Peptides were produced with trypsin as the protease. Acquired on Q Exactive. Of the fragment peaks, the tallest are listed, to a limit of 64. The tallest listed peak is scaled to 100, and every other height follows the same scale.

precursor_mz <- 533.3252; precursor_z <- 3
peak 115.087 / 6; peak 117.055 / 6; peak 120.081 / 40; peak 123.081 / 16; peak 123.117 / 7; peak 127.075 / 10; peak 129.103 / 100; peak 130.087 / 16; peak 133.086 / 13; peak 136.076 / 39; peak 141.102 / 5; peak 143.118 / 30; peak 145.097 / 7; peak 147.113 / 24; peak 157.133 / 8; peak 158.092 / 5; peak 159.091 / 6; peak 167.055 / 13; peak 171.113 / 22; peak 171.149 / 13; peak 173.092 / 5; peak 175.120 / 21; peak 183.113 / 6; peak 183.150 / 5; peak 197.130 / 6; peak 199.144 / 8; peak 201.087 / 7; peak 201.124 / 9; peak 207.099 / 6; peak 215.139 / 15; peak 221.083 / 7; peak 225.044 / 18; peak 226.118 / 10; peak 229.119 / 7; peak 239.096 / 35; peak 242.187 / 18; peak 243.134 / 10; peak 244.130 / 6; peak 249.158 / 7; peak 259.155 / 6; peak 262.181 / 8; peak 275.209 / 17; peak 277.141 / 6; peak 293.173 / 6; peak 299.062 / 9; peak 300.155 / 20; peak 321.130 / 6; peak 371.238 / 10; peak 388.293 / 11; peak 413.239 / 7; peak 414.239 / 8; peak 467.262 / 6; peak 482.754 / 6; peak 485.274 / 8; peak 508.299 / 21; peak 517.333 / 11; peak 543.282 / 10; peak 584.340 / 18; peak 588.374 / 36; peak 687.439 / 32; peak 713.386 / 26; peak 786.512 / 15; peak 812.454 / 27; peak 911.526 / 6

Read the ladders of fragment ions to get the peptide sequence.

Charge 3+ and m/z 533.3252 put the neutral mass of the precursor at 1596.954 Da.

Series: y; read from: C-terminus; start: water plus a proton (19.018):
y1 147.113: +128.095 = K
y2 275.209: +128.096 = K
y3 388.293: +113.084 = L/I
y4 517.333: +129.040 = E
y5 588.374: +71.041 = A
y6 687.439: +99.065 = V
y7 786.512: +99.073 = V
Remaining mass between the last y ion and MH+: 811.45 = a gap, left open

Here is the b series, read from the N-terminus and starting from a proton (1.007):
b2 171.113: +170.106 = perhaps A + V, or G + L/I (order unknown)
b4 414.239: +243.126 = perhaps D + K, or R + S (order unknown)
b5 485.274: +71.035 = A
b6 584.340: +99.066 = V
b7 713.386: +129.046 = E
b8 812.454: +99.068 = V
b9 911.526: +99.072 = V

The steps fix [170.106][243.126]AVEVVVAELKK, where a mass stands for residues that they leave open. L = Leu or Ile.

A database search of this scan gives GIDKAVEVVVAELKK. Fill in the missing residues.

GI weighs 170.106, for the gap of 170.106.
DK weighs 243.122, for the gap of 243.126.
The peptide's calculated mass is 1596.945 Da.

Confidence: very strong
Identified fragments:
- y(1)-H2O, 129.103
- y(1)-NH3, 130.087
- a(2), 143.118
- y(1), 147.113
- b(2), 171.113
- y(2), 275.209
- AVE internal, 300.155
- y(3), 388.293
- VAEL internal, 413.239
- b(4), 414.239
- b(5)-H2O, 467.262
- b(5), 485.274
- y(4), 517.333
- b(6), 584.340
- y(5), 588.374
- y(6), 687.439
- b(7), 713.386
- y(7), 786.512
- b(8), 812.454
- b(9), 911.526